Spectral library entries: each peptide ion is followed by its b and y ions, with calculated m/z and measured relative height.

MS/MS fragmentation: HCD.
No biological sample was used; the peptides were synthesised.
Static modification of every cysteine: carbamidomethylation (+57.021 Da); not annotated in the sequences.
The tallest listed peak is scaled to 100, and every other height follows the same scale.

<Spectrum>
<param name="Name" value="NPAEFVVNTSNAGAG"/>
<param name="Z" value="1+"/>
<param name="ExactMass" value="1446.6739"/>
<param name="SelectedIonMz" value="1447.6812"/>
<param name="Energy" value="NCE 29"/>
<MZ>212.1030 283.1401 412.1827 559.2511 658.3195 691.3005 757.3879 790.3690 871.4308 972.4785 1059.5105 1173.5535 1244.5906 1333.6383</MZ>
<h>9.0 8.0 35.0 53.0 100.0 8.0 52.0 8.0 17.0 13.0 7.0 7.0 22.0 7.0</h>
<ann>"b2" "b3" "b4" "b5" "b6" "y8" "b7" "y9" "b8" "b9" "b10" "b11" "b12" "y14"</ann>
</Spectrum>

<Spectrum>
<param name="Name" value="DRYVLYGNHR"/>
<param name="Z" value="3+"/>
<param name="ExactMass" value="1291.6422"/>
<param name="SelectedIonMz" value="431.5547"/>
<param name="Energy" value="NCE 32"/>
<MZ>156.5926 175.1190 213.6140 242.1248 272.1353 312.1779 323.6564 380.1985 426.2208 434.2216 435.1987 483.2422 534.2671 646.3056 647.3511 759.3896 810.4145 867.4359</MZ>
<h>3.0 28.0 3.0 9.0 18.0 12.0 16.0 2.0 16.0 2.0 43.0 100.0 92.0 65.0 58.0 7.0 1.0 2.0</h>
<ann>"y2²⁺" "y1" "y3²⁺" "y4²⁺" "b2" "y2" "y5²⁺" "y6²⁺" "y3" "b7²⁺" "b3" "y4" "b4" "y5" "b5" "y6" "b6" "b7"</ann>
</Spectrum>

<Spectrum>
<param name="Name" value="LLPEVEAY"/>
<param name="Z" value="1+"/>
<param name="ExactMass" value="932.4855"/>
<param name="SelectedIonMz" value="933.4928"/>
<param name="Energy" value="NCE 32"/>
<MZ>182.0812 227.1754 253.1183 324.2282 382.1609 453.2708 481.2293 552.3392 610.2719 681.3818 707.3246 752.4189 820.4087</MZ>
<h>12.0 16.0 20.0 5.0 6.0 17.0 16.0 13.0 4.0 7.0 100.0 7.0 3.0</h>
<ann>"y1" "b2" "y2" "b3" "y3" "b4" "y4" "b5" "y5" "b6" "y6" "b7" "y7"</ann>
</Spectrum>

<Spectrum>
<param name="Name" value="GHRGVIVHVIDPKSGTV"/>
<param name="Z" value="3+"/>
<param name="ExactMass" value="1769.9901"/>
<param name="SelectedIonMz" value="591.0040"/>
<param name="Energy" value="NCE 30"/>
<MZ>110.0706 118.0863 219.1339 310.6850 360.2192 428.7487 478.2829 491.2824 507.2786 526.7904 534.8249 576.3246 588.3351 592.3384 620.3627 703.3621 704.9122 719.4311 776.9390 816.4462 827.4628 856.4901 857.4916 915.5146 1052.5735 1068.6425 1183.6694</MZ>
<h>23.0 2.0 5.0 3.0 9.0 100.0 49.0 2.0 2.0 11.0 8.0 2.0 81.0 67.0 11.0 11.0 4.0 45.0 2.0 21.0 5.0 6.0 3.0 15.0 3.0 1.0 4.0</h>
<ann>"immonium H" "y1" "y2" "b6²⁺" "b7²⁺" "b8²⁺" "b9²⁺" "y5" "b5" "y10²⁺" "b10²⁺" "y11²⁺" "y6" "b11²⁺" "b6" "y7" "b13²⁺" "b7" "b15²⁺" "y8" "b16²⁺" "b8" "y16²⁺" "y9" "y10" "b10" "b11"</ann>
</Spectrum>

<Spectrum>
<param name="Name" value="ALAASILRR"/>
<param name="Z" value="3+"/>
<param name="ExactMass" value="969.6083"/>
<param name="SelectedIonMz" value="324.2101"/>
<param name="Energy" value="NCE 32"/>
<MZ>175.1190 185.1284 222.6557 256.1656 279.1977 322.7137 331.2201 358.2323 393.7509 444.3041 450.2929 557.3882 644.4202 715.4573 786.4944</MZ>
<h>66.0 19.0 2.0 2.0 6.0 19.0 3.0 38.0 100.0 10.0 10.0 4.0 11.0 4.0 1.0</h>
<ann>"y1" "b2" "y3²⁺" "b3" "y4²⁺" "y5²⁺" "y2" "y6²⁺" "y7²⁺" "y3" "y8²⁺" "y4" "y5" "y6" "y7"</ann>
</Spectrum>

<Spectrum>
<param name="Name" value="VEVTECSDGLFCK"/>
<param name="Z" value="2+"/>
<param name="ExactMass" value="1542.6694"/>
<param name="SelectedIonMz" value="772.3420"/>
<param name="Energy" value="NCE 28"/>
<MZ>147.1128 229.1183 307.1435 328.1867 429.2344 454.2119 567.2960 608.7523 624.3174 658.2865 739.3444 826.3763 986.4070 1115.4496 1216.4973 1315.5657 1444.6083</MZ>
<h>6.0 100.0 21.0 16.0 9.0 25.0 4.0 5.0 22.0 9.0 11.0 26.0 50.0 41.0 75.0 39.0 4.0</h>
<ann>"y1" "b2" "y2" "b3" "b4" "y3" "y4" "y10²⁺" "y5" "y11²⁺" "y6" "y7" "y8" "y9" "y10" "y11" "y12"</ann>
</Spectrum>

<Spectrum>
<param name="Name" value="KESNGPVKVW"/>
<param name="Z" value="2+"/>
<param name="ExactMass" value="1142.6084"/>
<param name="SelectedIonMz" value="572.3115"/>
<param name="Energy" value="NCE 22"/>
<MZ>205.0972 258.1448 304.1656 307.1506 420.7323 432.2605 459.2198 470.2665 628.3817 685.4032 712.3624 840.4574 886.4781 939.5258 1015.5208</MZ>
<h>18.0 2.0 21.0 2.0 4.0 6.0 2.0 100.0 2.0 3.0 11.0 26.0 9.0 11.0 11.0</h>
<ann>"y1" "b2" "y2" "b6²⁺" "b8²⁺" "y3" "b4" "b9²⁺" "y5" "y6" "b7" "b8" "y8" "b9" "y9"</ann>
</Spectrum>

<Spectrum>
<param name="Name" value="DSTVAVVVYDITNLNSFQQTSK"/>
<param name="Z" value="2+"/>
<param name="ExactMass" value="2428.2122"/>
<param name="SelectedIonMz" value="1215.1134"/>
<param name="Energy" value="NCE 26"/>
<MZ>335.1925 463.2511 474.2195 573.2878 591.3097 672.3563 771.4247 825.4101 934.4880 939.4531 1052.5371 1162.5990 1166.5801 1267.6277 1380.7118 1490.7737 1495.7388 1658.8020 1757.8705 1856.9388</MZ>
<h>23.0 21.0 49.0 92.0 28.0 99.0 46.0 37.0 15.0 66.0 30.0 16.0 67.0 90.0 29.0 17.0 55.0 100.0 81.0 41.0</h>
<ann>"y3" "y4" "b5" "b6" "y5" "b7" "b8" "y7" "b9" "y8" "y9" "b11" "y10" "y11" "y12" "b14" "y13" "y14" "y15" "y16"</ann>
</Spectrum>

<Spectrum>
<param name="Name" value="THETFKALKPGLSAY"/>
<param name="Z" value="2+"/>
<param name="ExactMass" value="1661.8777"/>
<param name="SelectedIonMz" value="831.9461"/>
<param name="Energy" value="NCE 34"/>
<MZ>182.0812 239.1139 253.1183 340.1503 368.1565 469.2041 607.3086 616.2725 648.3715 662.3746 705.8906 712.8928 735.4036 741.4092 744.3675 781.4223 815.4046 848.4876 919.5247 928.4887 1047.6198 1056.5836 1194.6881 1295.7358 1424.7784</MZ>
<h>8.0 100.0 5.0 3.0 50.0 16.0 47.0 7.0 2.0 2.0 2.0 2.0 13.0 2.0 5.0 3.0 9.0 4.0 7.0 8.0 6.0 3.0 4.0 5.0 5.0</h>
<ann>"y1" "b2" "y2" "y3" "b3" "b4" "y6" "b5" "y12²⁺" "b12²⁺" "b13²⁺" "y13²⁺" "y7" "b14²⁺" "b6" "y14²⁺" "b7" "y8" "y9" "b8" "y10" "b9" "y11" "y12" "y13"</ann>
</Spectrum>

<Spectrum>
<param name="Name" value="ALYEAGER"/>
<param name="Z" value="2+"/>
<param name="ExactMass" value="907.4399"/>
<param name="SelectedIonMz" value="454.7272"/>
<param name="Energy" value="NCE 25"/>
<MZ>175.1190 185.1284 348.1918 361.1830 362.6667 419.2087 432.2201 477.2344 561.2627 724.3260 837.4101</MZ>
<h>3.0 27.0 5.0 11.0 29.0 5.0 34.0 3.0 38.0 100.0 2.0</h>
<ann>"y1" "b2" "b3" "y3" "y6²⁺" "y7²⁺" "y4" "b4" "y5" "y6" "y7"</ann>
</Spectrum>

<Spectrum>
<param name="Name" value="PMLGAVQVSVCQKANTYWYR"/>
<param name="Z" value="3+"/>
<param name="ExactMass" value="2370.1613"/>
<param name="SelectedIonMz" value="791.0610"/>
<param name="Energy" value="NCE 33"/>
<MZ>175.1190 229.1005 338.1823 342.1846 399.2061 470.2432 524.2616 687.3250 695.3221 697.3702 788.3726 837.9065 883.4706 901.9358 902.4155 951.4700 973.4526 1015.4993 1072.0413 1101.5476 1229.6062 1389.6368 1488.7052 1575.7373</MZ>
<h>54.5 100.0 13.6 9.1 9.1 31.8 27.3 9.1 9.1 13.6 50.0 13.6 13.6 22.7 50.0 13.6 59.1 31.8 27.3 31.8 9.1 31.8 9.1 22.7</h>
<ann>"y1" "b2" "y2" "b3" "b4" "b5" "y3" "y4" "y10²⁺" "b7" "y5" "y13²⁺" "b9" "y14²⁺" "y6" "y15²⁺" "y7" "y17²⁺" "y18²⁺" "y8" "y9" "y10" "y11" "y12"</ann>
</Spectrum>

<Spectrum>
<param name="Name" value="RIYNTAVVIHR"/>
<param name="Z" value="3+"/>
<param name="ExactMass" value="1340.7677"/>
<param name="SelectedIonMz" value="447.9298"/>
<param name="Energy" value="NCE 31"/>
<MZ>156.5926 175.1190 213.1346 262.6688 270.1924 274.1530 312.1779 324.6768 347.7216 360.1954 425.2619 433.2558 524.3303 547.2987 623.3987 648.3464 694.4359 719.3835 795.4835 818.4519 917.5203</MZ>
<h>2.0 23.0 9.0 14.0 8.0 1.0 25.0 12.0 2.0 4.0 69.0 17.0 100.0 38.0 88.0 54.0 16.0 54.0 2.0 24.0 5.0</h>
<ann>"y2²⁺" "y1" "y3²⁺" "y4²⁺" "b2" "b4²⁺" "y2" "b5²⁺" "y6²⁺" "b6²⁺" "y3" "b3" "y4" "b4" "y5" "b5" "y6" "b6" "y7" "b7" "b8"</ann>
</Spectrum>